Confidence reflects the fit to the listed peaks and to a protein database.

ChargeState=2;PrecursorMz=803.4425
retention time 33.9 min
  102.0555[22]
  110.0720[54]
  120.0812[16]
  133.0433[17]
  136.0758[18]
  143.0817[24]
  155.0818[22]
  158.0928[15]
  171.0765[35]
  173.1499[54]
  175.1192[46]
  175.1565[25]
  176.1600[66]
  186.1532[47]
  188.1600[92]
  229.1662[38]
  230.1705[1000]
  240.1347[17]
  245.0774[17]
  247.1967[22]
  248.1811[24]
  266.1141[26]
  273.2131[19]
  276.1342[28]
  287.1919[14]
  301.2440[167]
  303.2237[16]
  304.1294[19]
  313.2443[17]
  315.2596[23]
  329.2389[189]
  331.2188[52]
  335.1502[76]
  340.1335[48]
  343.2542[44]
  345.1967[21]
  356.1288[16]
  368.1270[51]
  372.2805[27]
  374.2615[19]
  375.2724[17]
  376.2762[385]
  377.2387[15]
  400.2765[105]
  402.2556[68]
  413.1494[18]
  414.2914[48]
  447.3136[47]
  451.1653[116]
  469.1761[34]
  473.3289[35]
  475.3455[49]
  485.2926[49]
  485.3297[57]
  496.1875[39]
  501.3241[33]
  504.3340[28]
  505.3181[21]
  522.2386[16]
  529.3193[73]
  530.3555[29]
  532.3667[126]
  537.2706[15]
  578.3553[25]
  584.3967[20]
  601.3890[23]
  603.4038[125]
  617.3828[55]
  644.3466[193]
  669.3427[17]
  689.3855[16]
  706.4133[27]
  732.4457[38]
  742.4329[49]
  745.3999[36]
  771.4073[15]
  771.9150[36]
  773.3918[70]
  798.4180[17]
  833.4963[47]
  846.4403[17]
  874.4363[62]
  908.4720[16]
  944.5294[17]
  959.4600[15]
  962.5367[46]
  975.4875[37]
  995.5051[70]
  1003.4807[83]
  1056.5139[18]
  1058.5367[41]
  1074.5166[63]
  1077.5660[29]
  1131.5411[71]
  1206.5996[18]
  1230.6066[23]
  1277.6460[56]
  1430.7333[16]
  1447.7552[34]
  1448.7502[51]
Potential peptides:
- [TMT6plex]-VAEDETEAGVK[TMT6plex] (confidence 0.99)
Error: +2.6 ppm
Bonds covered: 10 of 10
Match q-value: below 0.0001
Taxon: Mus musculus
Order not shown by the fragments: none
Fragment ions:
ion	m/z
y1	376.2762
y2	475.3455
y3	532.3667
y4	603.4038
y5	732.4457
y6	833.4963
y7	962.5367
y8	1077.5660
y9	1206.5996
y10	1277.6460
b1	329.2389
b2	400.2765
b3	529.3193
b4	644.3466
b5	773.3918
b6	874.4363
b7	1003.4807
b8	1074.5166
b9	1131.5411
b10	1230.6066
y7-H2O	944.5294
b8-H2O	1056.5139
a1	301.2440
a2	372.2805
a3	501.3241
a6	846.4403
a7	975.4875
immonium E	102.0555
tag ion	230.1705

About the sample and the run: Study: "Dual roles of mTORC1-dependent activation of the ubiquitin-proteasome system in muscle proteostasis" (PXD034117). Source organism: Mus musculus. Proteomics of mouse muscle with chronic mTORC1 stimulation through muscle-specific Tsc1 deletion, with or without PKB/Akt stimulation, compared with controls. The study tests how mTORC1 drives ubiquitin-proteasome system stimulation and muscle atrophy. Sample conditions: material: skeletal muscle. Proteins were proteolysed with trypsin. Spectra were acquired on Q Exactive HF.